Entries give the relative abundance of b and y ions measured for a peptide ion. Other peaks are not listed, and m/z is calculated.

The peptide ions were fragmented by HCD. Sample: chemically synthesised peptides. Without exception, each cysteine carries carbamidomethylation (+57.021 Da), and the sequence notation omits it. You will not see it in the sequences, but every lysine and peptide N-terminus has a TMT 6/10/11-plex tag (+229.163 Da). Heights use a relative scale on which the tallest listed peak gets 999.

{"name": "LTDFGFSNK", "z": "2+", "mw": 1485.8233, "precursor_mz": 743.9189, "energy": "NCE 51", "data": [[343.254, 639, "b1+"], [376.276, 250, "y1+"], [444.302, 210, "b2+"], [490.319, 110, "y2+"], [559.329, 999, "b3+"], [577.351, 100, "y3+"], [706.397, 100, "b4+"], [724.419, 20, "y4+"], [763.419, 110, "b5+"], [781.441, 30, "y5+"], [910.487, 20, "b6+"], [928.509, 10, "y6+"]]}

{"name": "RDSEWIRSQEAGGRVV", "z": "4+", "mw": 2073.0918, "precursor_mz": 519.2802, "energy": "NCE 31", "data": [[251.153, 999, "b2++"], [487.299, 999, "y5+"], [506.262, 500, "b10+++"], [508.772, 500, "b6++"], [558.336, 999, "y6+"], [679.370, 500, "y12++"]]}

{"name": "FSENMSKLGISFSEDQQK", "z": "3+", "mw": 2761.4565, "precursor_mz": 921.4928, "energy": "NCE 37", "data": [[376.276, 769, "y1+"], [377.239, 420, "b1+"], [464.271, 230, "b2+"], [504.334, 400, "y2+"], [593.313, 310, "b3+"], [632.393, 999, "y3+"], [641.847, 779, "b7++"], [698.389, 370, "b8++"], [707.356, 330, "b4+"], [726.900, 939, "b9++"], [747.420, 330, "y4+"], [783.442, 440, "b10++"], [826.958, 390, "b11++"], [838.397, 220, "b5+"], [876.462, 200, "y5+"], [900.492, 130, "b12++"], [919.525, 60, "y12++"], [925.429, 190, "b6+"], [944.008, 90, "b13++"], [963.041, 100, "y13++"], [963.494, 330, "y6+"], [1008.529, 60, "b14++"], [1066.043, 440, "b15++"], [1085.583, 110, "y15++"], [1110.563, 180, "y7+"], [1130.072, 80, "b16++"], [1193.620, 90, "y17++"], [1194.101, 130, "b17++"], [1197.595, 400, "y8+"], [1282.687, 70, "b7+"], [1310.679, 60, "y9+"], [1367.700, 230, "y10+"], [1480.785, 90, "y11+"]]}

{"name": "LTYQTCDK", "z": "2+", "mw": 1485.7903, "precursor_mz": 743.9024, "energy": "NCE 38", "data": [[343.254, 619, "b1+"], [376.276, 999, "y1+"], [444.302, 470, "b2+"], [491.303, 110, "y2+"], [607.365, 220, "b3+"], [651.333, 220, "y3+"], [735.424, 440, "b4+"], [752.381, 370, "y4+"], [836.472, 130, "b5+"], [880.440, 170, "y5+"], [996.502, 30, "b6+"], [1043.503, 160, "y6+"], [1111.529, 220, "b7+"], [1144.551, 260, "y7+"]]}

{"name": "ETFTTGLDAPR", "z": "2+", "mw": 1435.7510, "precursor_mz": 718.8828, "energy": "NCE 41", "data": [[175.119, 470, "y1+"], [272.172, 230, "y2+"], [343.209, 999, "y3+"], [359.213, 300, "b1+"], [415.722, 10, "y8++"], [458.236, 50, "y4+"], [460.260, 250, "b2+"], [607.329, 200, "b3+"], [628.341, 40, "y6+"], [708.377, 150, "b4+"], [729.389, 50, "y7+"], [809.424, 80, "b5+"], [830.437, 60, "y8+"], [866.446, 200, "b6+"], [977.505, 50, "y9+"], [979.530, 40, "b7+"], [1078.553, 80, "y10+"], [1094.557, 190, "b8+"], [1165.594, 10, "b9+"]]}

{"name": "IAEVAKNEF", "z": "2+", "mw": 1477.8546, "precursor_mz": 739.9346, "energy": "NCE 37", "data": [[166.086, 90, "y1+"], [343.254, 889, "b1+"], [414.291, 400, "b2+"], [535.852, 140, "b6++"], [543.334, 999, "b3+"], [592.874, 190, "b7++"], [642.402, 669, "b4+"], [657.395, 300, "b8++"], [713.440, 480, "b5+"], [766.430, 270, "y4+"], [837.467, 669, "y5+"], [936.535, 240, "y6+"], [1065.578, 220, "y7+"], [1136.615, 759, "y8+"]]}

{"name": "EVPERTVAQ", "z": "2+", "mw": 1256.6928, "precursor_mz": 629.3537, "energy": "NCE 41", "data": [[147.076, 280, "y1+"], [218.114, 230, "y2+"], [359.213, 799, "b1+"], [420.742, 90, "b5++"], [458.281, 999, "b2+"], [471.266, 70, "b6++"], [520.801, 100, "b7++"], [555.334, 110, "b3+"], [556.319, 160, "b8++"], [574.331, 260, "y5+"], [684.377, 340, "b4+"], [800.426, 549, "y7+"], [899.495, 450, "y8+"]]}